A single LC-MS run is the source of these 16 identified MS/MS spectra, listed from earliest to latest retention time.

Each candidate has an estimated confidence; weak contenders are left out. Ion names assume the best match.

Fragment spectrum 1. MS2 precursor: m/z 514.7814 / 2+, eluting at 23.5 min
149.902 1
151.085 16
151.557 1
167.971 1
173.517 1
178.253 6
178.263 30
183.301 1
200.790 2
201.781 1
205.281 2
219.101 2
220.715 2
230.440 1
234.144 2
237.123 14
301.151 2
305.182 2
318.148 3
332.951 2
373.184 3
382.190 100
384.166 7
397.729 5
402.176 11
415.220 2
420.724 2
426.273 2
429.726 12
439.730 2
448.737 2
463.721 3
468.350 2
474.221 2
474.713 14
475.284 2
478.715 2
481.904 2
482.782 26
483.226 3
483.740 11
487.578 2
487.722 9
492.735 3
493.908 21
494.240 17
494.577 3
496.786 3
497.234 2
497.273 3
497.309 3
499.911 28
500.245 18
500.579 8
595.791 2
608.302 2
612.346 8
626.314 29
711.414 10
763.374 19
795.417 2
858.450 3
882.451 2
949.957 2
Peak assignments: y2 (234.144); b3 (318.148); y7-CH4SO++ (397.729); y7-H2O++ (420.724); y7++ (429.726); y4 (475.284); precursor-CH4SO++ (482.782); y5 (612.346); y6 (711.414); b7 (795.417); y7 (858.450); b8 (882.451)
Likeliest peptide: AVM(ox)VHQLSK
Confidence: 0.90
Modifications: oxidation on M3
Calculated mass: 1027.5485 Da
Matched intensity: 15%
Bond coverage: 6 of 8
Protein's organism: Homo sapiens
Order taken from the database: A1-V2, Q6-L7

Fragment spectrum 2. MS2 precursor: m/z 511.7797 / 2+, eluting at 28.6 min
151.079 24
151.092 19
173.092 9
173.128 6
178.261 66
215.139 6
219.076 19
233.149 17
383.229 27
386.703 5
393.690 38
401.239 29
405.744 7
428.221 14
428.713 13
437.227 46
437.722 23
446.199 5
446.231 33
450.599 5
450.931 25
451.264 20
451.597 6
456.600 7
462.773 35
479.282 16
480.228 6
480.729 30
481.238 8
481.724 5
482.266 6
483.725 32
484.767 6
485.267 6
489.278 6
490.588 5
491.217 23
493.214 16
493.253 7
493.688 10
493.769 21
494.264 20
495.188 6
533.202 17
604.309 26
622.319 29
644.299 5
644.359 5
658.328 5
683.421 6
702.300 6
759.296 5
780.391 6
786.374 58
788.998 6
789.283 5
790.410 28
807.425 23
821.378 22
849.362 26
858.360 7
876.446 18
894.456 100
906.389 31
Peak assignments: y2-H2O (215.139); y2 (233.149); y4-H2O (383.229); b7-H2O++ (386.703); y4 (401.239); b8-H2O++ (437.227); b8-NH3++ (437.722); b8++ (446.231); b4-H2O (489.278); b5-H2O (604.309); b5 (622.319); y6 (644.359); b7 (790.410); y7 (807.425); y8-H2O (876.446); y8 (894.456)
Likeliest peptide: KSYKDPATL
Confidence: 0.99
Modifications: none
Calculated mass: 1021.5444 Da
Matched intensity: 36%
Bond coverage: 6 of 8
Protein's organism: Homo sapiens
Order taken from the database: K4-D5, P6-A7

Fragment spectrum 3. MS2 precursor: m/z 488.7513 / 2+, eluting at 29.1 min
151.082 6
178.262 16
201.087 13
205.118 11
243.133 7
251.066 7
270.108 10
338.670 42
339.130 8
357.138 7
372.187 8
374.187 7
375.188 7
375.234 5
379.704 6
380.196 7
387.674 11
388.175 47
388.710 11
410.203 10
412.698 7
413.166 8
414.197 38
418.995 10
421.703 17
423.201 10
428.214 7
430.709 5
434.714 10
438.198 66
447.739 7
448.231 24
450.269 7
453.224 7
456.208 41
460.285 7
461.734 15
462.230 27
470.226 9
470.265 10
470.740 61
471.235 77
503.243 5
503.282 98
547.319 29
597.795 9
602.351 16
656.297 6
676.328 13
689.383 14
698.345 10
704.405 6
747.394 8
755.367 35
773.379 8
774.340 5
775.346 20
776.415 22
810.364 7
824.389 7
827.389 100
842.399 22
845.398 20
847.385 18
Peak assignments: b2 (201.087); y2-H2O (243.133); b3-H2O (270.108); b4-H2O (357.138); internal KNE (372.187); y3 (375.188); y7-H2O++ (379.704); y7-NH3++ (380.196); y7++ (388.710); b8-H2O++ (414.197); b8++ (423.201); b5-H2O (456.208); y4 (503.282); y5 (602.351); y6 (689.383); b7-H2O (698.345); y7 (776.415); b8-H2O (827.389); b8 (845.398)
Likeliest peptide: EASSVKNEL
Confidence: 0.99
Modifications: none
Calculated mass: 975.4873 Da
Matched intensity: 37%
Bond coverage: 6 of 8
Protein's organism: Homo sapiens
Order taken from the database: E1-A2, N7-E8

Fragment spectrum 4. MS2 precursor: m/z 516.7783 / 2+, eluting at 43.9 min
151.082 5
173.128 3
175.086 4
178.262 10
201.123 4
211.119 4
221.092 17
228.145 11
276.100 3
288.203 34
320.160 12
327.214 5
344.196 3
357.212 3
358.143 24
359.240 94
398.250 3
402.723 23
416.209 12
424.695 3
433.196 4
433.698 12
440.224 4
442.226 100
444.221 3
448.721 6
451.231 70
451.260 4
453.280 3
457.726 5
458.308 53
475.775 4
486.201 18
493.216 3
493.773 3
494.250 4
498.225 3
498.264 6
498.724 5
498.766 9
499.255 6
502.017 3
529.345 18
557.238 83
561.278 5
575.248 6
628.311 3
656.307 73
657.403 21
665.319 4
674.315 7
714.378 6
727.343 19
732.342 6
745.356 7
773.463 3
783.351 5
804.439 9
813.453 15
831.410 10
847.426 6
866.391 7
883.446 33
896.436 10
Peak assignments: a2 (201.123); internal AR (228.145); internal M(ox)Q (276.100); y2 (288.203); internal VAR (327.214); b3-H2O (358.143); y3 (359.240); internal AVAR (398.250); y7++ (402.723); b8-H2O++ (442.226); b8++ (451.231); y4 (458.308); b4-H2O (486.201); y5 (529.345); b5-H2O (557.238); b5 (575.248); b6-H2O (656.307); y6 (657.403); b6 (674.315); b7-H2O (727.343); b7 (745.356); y7 (804.439); b8-H2O (883.446)
Likeliest peptide: EVM(ox)QAVARL
Confidence: 0.99
Modifications: oxidation on M3
Calculated mass: 1031.5434 Da
Matched intensity: 74%
Bond coverage: 7 of 8
Protein's organism: Homo sapiens
Order taken from the database: E1-V2

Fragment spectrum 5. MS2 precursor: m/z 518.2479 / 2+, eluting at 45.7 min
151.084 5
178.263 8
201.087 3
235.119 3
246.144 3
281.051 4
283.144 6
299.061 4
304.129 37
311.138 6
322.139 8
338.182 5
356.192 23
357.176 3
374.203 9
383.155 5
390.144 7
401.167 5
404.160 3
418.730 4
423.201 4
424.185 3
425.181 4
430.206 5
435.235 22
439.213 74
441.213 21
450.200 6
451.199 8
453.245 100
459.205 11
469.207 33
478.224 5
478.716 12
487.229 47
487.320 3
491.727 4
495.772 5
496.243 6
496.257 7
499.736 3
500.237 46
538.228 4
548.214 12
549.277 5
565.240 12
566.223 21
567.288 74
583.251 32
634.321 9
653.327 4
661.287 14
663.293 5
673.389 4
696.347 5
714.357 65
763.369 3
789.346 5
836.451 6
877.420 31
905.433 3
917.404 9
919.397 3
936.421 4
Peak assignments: internal PH (235.119); internal YF-CO (283.144); b3-H2O (304.129); internal YF (311.138); b3 (322.139); y3-H2O (338.182); y3 (356.192); internal YFN (425.181); y7-H2O++ (430.206); y4-H2O (435.235); y7++ (439.213); a4 (441.213); b4-H2O (451.199); y4 (453.245); b4 (469.207); y5-H2O (549.277); b5-H2O (565.240); b5-NH3 (566.223); y5 (567.288); b5 (583.251); y6-H2O (696.347); y6 (714.357); y7 (877.420)
Likeliest peptide: GTYFNPHTV
Confidence: 0.99
Modifications: none
Calculated mass: 1034.4821 Da
Matched intensity: 66%
Bond coverage: 5 of 8
Protein's organism: Homo sapiens
Order taken from the database: G1-T2, H7-V9
Probable co-eluting peptide: EAAELM(ox)QQV (2+, m/z 517.74): b2 (201.087); y2 (246.144); y3 (374.203); b4 (401.167); y5 (634.321); b6 (661.287); y6 (763.369); b7 (789.346); y8 (905.433); b8 (917.404)

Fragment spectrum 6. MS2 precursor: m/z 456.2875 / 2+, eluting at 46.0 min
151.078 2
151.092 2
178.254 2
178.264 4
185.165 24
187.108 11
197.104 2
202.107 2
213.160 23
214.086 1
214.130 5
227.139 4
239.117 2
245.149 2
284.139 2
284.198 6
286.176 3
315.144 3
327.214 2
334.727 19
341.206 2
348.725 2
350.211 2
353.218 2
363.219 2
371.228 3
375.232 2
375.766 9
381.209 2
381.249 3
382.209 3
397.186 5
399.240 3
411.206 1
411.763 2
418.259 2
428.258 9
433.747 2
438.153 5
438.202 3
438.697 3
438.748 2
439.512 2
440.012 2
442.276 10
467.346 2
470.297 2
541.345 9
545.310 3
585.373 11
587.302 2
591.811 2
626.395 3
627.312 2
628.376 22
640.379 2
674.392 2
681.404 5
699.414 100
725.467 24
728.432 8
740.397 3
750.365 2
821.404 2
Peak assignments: a2 (185.165); y2 (187.108); b2 (213.160); b3 (284.198); y3 (286.176); y7-H2O++ (341.206); y7++ (350.211); b4-H2O (353.218); b4 (371.228); b8++ (411.763); y4 (442.276); b5 (470.297); y5 (541.345); b6 (626.395); y6 (628.376); y7-H2O (681.404); y7 (699.414); b7 (725.467)
Likeliest peptide: LVASVRVPA
Confidence: 0.99
Modifications: none
Calculated mass: 910.5600 Da
Matched intensity: 62%
Bond coverage: 7 of 8
Protein's organism: Homo sapiens
Order taken from the database: L1-V2

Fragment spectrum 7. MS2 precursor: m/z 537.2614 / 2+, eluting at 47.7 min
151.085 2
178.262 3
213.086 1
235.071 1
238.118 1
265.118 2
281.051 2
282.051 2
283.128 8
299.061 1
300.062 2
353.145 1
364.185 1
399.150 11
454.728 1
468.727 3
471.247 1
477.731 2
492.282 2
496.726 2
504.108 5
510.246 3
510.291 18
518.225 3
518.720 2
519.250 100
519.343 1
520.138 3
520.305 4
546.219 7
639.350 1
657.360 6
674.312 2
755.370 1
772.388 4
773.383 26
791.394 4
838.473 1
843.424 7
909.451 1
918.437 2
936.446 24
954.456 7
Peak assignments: b2-H2O (213.086); y2-H2O (265.118); y2 (283.128); y3-H2O (364.185); b4-H2O (399.150); b8-H2O++ (468.727); b8++ (477.731); y4-H2O (492.282); y4 (510.291); b5-H2O (546.219); y5-H2O (639.350); y5 (657.360); b6-H2O (674.312); y6 (772.388); b7-H2O (773.383); b7 (791.394); y7 (843.424); b8-H2O (936.446); b8 (954.456)
Likeliest peptide: ETADFKVYT
Confidence: 0.99
Modifications: none
Calculated mass: 1072.5077 Da
Matched intensity: 48%
Bond coverage: 6 of 8
Protein's organism: Homo sapiens
Order taken from the database: E1-T2, K6-V7

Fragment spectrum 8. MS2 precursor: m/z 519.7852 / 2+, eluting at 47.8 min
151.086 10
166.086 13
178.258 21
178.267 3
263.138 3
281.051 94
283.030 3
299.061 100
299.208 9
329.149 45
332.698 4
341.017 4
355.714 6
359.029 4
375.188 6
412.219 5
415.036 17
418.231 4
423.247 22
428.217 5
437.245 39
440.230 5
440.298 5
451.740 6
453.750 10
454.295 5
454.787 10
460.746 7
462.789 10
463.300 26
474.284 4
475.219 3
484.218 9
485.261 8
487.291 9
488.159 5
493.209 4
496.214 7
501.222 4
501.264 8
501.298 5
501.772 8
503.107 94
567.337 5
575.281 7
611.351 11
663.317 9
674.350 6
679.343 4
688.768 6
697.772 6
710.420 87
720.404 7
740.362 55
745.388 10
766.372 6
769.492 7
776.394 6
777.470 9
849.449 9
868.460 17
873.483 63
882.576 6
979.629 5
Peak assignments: y1 (166.086); b3 (299.208); y2 (329.149); b7++ (355.714); internal PSQV (412.219); y3 (428.217); b8++ (437.245); internal PSQVY (575.281); b6 (611.351); b7 (710.420); y6 (740.362); y7 (868.460); b8 (873.483)
Likeliest peptide: VAKPSQVYF
Confidence: 0.99
Modifications: none
Calculated mass: 1037.5546 Da
Matched intensity: 36%
Bond coverage: 5 of 8
Protein's organism: Homo sapiens
Order taken from the database: V1-A2, P4-Q6

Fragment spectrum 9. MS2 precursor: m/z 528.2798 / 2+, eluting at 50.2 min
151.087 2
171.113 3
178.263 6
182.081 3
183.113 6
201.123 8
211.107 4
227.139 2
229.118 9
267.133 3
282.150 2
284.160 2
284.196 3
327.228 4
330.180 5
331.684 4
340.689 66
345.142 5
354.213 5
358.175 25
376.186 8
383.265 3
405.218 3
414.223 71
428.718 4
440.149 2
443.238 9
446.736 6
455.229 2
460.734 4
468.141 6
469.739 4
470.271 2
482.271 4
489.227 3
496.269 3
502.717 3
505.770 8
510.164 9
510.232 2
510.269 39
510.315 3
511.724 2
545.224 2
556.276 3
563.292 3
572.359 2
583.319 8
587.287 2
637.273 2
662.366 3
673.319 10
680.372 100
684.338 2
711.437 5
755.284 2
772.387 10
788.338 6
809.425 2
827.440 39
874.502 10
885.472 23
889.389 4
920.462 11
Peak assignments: a2 (201.123); b2-H2O (211.107); b2 (229.118); y6-H2O++ (331.684); y6++ (340.689); y3 (354.213); b3-H2O (358.175); b3 (376.186); y7-H2O++ (405.218); y7++ (414.223); b4-H2O (455.229); b8-H2O++ (460.734); b8++ (469.739); y4 (482.271); b5-H2O (556.276); internal PTQHV (563.292); y5 (583.319); y6-H2O (662.366); y6 (680.372); b6-H2O (684.338); y7-H2O (809.425); y7 (827.440); b8-H2O (920.462)
Likeliest peptide: EVFPTQHVV
Confidence: 0.99
Modifications: none
Calculated mass: 1054.5447 Da
Matched intensity: 63%
Bond coverage: 6 of 8
Protein's organism: Homo sapiens
Order taken from the database: E1-V2, H7-V8

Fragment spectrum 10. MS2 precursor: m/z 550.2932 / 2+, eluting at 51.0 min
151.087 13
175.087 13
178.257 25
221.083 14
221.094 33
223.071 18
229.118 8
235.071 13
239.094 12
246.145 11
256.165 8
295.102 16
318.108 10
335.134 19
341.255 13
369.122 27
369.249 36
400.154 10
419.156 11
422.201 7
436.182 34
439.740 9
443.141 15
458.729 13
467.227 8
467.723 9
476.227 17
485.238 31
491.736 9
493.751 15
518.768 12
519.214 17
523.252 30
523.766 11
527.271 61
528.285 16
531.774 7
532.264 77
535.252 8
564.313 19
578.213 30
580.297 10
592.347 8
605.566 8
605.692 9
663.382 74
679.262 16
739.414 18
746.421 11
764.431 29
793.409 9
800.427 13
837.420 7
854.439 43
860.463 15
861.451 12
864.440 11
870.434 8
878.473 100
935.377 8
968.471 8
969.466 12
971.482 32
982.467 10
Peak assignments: y2-NH3 (229.118); y2 (246.145); b8-NH3++ (476.227); b5 (592.347); b6 (739.414); b7-NH3 (837.420); b7 (854.439); y7 (870.434); y8 (971.482)
Likeliest peptide: KTKSFFDNI
Confidence: 0.90
Modifications: none
Calculated mass: 1098.5710 Da
Matched intensity: 12%
Bond coverage: 5 of 8
Protein's organism: Homo sapiens
Order taken from the database: K3-F5, N8-I9

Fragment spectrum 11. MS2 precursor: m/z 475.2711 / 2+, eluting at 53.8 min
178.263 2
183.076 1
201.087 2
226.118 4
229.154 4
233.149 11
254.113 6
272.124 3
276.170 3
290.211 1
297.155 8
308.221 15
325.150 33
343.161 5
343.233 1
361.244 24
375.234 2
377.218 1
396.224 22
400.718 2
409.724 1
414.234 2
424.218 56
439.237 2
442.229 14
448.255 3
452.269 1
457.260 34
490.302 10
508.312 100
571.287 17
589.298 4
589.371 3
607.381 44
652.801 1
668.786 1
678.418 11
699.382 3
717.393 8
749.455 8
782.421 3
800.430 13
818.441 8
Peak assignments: b2-H2O (183.076); b2 (201.087); y2 (233.149); b3-H2O (254.113); b3 (272.124); internal FK (276.170); b4-H2O (325.150); b4 (343.161); y3-H2O (343.233); y3 (361.244); y7++ (375.234); internal FKT (377.218); b8-H2O++ (400.718); b8++ (409.724); a5 (414.234); b5-H2O (424.218); b5 (442.229); y4-H2O (490.302); y4 (508.312); b6-H2O (571.287); b6 (589.298); y5-H2O (589.371); y5 (607.381); y6 (678.418); b7-H2O (699.382); b7 (717.393); y7 (749.455); b8-H2O (800.430); b8 (818.441)
Likeliest peptide: EAAAVFKTL
Confidence: 0.99
Modifications: none
Calculated mass: 948.5280 Da
Matched intensity: 80%
Bond coverage: 7 of 8
Protein's organism: Homo sapiens
Order taken from the database: E1-A2

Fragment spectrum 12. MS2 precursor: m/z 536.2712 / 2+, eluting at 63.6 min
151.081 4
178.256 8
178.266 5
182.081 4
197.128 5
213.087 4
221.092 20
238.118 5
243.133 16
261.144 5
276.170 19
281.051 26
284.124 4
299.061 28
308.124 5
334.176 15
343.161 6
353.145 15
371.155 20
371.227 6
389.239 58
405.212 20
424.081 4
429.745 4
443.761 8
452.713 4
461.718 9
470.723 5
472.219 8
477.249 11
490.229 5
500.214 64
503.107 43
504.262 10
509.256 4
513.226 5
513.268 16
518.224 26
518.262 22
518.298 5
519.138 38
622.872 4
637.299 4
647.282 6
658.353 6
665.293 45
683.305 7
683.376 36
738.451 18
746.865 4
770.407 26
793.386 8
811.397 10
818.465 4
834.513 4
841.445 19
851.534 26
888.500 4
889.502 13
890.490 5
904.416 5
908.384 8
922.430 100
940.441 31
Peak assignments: b2-H2O (213.087); y2-H2O (243.133); y2 (261.144); internal FK (276.170); b3-H2O (284.124); b4-H2O (371.155); y3-H2O (371.227); y3 (389.239); internal FKE (405.212); b8-H2O++ (461.718); b8++ (470.723); b5-H2O (518.224); y4-H2O (518.298); b6-H2O (665.293); b6 (683.305); y5 (683.376); y6 (770.407); b7-H2O (793.386); b7 (811.397); y7 (841.445); b8-H2O (922.430); b8 (940.441)
Likeliest peptide: ETASFFKEI
Confidence: 0.99
Modifications: none
Calculated mass: 1070.5284 Da
Matched intensity: 49%
Bond coverage: 6 of 8
Protein's organism: Homo sapiens
Order taken from the database: E1-T2

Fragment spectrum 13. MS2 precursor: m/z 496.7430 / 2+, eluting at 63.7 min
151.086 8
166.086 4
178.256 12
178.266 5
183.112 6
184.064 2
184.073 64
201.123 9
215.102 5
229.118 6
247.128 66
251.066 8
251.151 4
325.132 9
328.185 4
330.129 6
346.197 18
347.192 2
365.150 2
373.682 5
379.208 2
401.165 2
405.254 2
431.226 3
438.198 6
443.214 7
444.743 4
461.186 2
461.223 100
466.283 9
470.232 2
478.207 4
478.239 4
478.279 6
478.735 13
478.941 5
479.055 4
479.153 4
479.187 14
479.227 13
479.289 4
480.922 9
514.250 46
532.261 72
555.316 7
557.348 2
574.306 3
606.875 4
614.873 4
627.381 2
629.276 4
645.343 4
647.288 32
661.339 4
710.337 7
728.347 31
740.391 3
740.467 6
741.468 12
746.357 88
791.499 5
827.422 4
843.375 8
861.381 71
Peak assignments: internal SI-H2O (183.112); internal SI (201.123); internal DV (215.102); y2-H2O (229.118); y2 (247.128); y3-H2O (328.185); internal DVD (330.129); y3 (346.197); b4-H2O (401.165); y4-H2O (443.214); y4 (461.223); b5-H2O (514.250); b5 (532.261); y5 (574.306); b6-H2O (629.276); b6 (647.288); y6 (661.339); b7-H2O (728.347); b7 (746.357); b8-H2O (843.375); b8 (861.381)
Likeliest peptide: ETTSIDVDL
Confidence: 0.99
Modifications: none
Calculated mass: 991.4710 Da
Matched intensity: 66%
Bond coverage: 6 of 8
Protein's organism: Homo sapiens
Order taken from the database: E1-T3

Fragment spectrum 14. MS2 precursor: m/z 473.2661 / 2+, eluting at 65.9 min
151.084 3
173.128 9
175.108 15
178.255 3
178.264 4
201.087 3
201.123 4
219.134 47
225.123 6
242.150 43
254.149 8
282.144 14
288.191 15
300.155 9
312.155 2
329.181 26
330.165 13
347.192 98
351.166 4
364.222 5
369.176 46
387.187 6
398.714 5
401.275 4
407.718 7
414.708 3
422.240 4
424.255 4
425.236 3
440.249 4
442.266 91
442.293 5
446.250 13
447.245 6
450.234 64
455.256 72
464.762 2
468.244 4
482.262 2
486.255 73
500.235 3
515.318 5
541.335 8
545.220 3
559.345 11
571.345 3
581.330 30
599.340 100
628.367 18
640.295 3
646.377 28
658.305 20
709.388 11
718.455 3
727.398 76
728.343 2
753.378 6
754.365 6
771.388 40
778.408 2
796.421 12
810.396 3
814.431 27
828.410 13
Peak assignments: b2 (201.087); y2-H2O (201.123); y2 (219.134); internal IQ (242.150); b3-H2O (282.144); b3 (300.155); y3-H2O (329.181); y3-NH3 (330.165); y3 (347.192); b4-H2O (369.176); b4 (387.187); y4-H2O (442.266); b5-H2O (468.244); b5 (486.255); y5-H2O (541.335); y5 (559.345); a6 (571.345); b6-H2O (581.330); b6 (599.340); y6-H2O (628.367); y6 (646.377); b7-H2O (709.388); b7 (727.398); b8-H2O (796.421); b8 (814.431)
Likeliest peptide: EAVSVIQSI
Confidence: 0.98
Modifications: none
Calculated mass: 944.5179 Da
Matched intensity: 68%
Bond coverage: 7 of 8
Protein's organism: Homo sapiens
Order taken from the database: E1-A2

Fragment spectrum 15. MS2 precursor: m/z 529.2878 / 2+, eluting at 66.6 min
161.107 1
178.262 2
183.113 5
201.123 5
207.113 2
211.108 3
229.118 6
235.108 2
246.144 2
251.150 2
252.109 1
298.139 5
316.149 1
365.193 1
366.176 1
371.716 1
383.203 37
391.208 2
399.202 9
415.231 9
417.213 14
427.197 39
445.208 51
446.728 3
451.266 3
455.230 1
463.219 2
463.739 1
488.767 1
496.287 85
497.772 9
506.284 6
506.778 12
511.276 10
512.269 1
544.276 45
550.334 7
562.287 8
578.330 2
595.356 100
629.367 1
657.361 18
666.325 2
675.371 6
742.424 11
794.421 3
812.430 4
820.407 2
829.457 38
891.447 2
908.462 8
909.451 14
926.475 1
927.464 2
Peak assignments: a2 (201.123); internal SF-CO (207.113); b2-H2O (211.108); b2 (229.118); internal SF (235.108); y2 (246.144); internal IH (251.150); internal HN (252.109); b3-H2O (298.139); b3 (316.149); y3-H2O (365.193); y3-NH3 (366.176); y6++ (371.716); y3 (383.203); y7++ (415.231); b4-H2O (445.208); b8-NH3++ (455.230); b4 (463.219); b8++ (463.739); y4 (496.287); b5-H2O (544.276); b5 (562.287); y5-NH3 (578.330); y5 (595.356); b6-H2O (657.361); b6 (675.371); y6 (742.424); b7-H2O (794.421); b7 (812.430); y7 (829.457); b8-H2O (908.462); b8-NH3 (909.451); b8 (926.475)
Likeliest peptide: EVSFVIHNL
Confidence: 0.99
Modifications: none
Calculated mass: 1056.5604 Da
Matched intensity: 78%
Bond coverage: 7 of 8
Order taken from the database: E1-V2

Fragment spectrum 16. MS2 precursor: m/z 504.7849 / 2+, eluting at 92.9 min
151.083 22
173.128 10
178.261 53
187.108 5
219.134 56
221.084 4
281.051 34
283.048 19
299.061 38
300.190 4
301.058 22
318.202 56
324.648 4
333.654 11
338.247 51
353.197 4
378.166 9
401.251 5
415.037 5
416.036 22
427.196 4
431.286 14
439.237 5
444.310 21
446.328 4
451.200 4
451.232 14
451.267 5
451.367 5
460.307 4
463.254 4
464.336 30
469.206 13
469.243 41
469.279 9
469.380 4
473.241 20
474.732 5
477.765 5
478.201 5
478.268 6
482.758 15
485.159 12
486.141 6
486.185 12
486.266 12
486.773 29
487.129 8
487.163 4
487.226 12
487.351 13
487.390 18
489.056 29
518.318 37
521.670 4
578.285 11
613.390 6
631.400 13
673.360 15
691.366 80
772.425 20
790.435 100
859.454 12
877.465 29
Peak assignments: internal VS (187.108); y2 (219.134); y3-H2O (300.190); y3 (318.202); b3 (378.166); y4 (431.286); b4-H2O (473.241); y5 (518.318); b5 (578.285); y6-H2O (613.390); y6 (631.400); b6-H2O (673.360); b6 (691.366); b7-H2O (772.425); b7 (790.435); b8-H2O (859.454); b8 (877.465)
Likeliest peptide: ETFISLVSI
Confidence: 0.99
Modifications: none
Calculated mass: 1007.5539 Da
Matched intensity: 42%
Bond coverage: 6 of 8
Protein's organism: Homo sapiens
Order taken from the database: E1-F3

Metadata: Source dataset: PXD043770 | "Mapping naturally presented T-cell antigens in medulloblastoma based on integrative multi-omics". Sample from Homo sapiens. Recorded for this sample: material: brain tumor tissue; clinical group: medulloblastoma; extract: HLA class I immunoprecipitation (W6/32). Keep in mind that nobody digested this sample with a protease before measuring it. The instrument was Orbitrap Fusion Lumos, and the fragmentation method was CID.